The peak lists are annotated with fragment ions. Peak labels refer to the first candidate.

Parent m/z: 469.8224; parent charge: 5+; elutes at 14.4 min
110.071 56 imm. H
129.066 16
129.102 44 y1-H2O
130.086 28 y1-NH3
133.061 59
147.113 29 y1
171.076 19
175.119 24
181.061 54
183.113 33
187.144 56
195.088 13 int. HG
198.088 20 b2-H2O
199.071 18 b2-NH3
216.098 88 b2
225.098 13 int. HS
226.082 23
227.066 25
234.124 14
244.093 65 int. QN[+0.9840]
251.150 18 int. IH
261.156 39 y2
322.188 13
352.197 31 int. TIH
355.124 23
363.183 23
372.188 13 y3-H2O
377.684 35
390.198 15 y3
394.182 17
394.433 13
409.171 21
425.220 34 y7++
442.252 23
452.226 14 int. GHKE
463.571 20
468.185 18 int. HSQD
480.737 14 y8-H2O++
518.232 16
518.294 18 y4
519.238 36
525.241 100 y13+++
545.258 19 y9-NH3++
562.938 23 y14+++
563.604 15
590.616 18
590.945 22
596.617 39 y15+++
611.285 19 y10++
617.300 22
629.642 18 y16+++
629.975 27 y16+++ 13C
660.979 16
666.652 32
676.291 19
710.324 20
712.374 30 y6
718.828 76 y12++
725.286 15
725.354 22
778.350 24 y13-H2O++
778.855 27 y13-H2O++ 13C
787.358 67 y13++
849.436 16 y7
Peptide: SQN[+0.9840]QVTIHSQDQEHGHKENK - possible; else SQNQ[+0.9840]VTIHSQDQEHGHKENK - possible
The peaks do not settle the modification site.
Source protein: Semenogelin-2 (SEMG2, Q02383); Position in protein: 326-345

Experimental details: Sample origin: Homo sapiens. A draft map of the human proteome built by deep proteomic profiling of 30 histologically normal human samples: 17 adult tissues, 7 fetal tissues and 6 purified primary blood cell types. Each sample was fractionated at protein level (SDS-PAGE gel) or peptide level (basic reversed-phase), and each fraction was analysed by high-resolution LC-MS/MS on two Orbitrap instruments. Recorded for this sample: clinical group: histologically normal; time: adult; material: prostate; extract: SDS-PAGE gel protein fractionation; method: gel fractionation, LTQ Orbitrap Elite; fraction: 10. Peptides were generated by digestion with trypsin. Fragmented by HCD.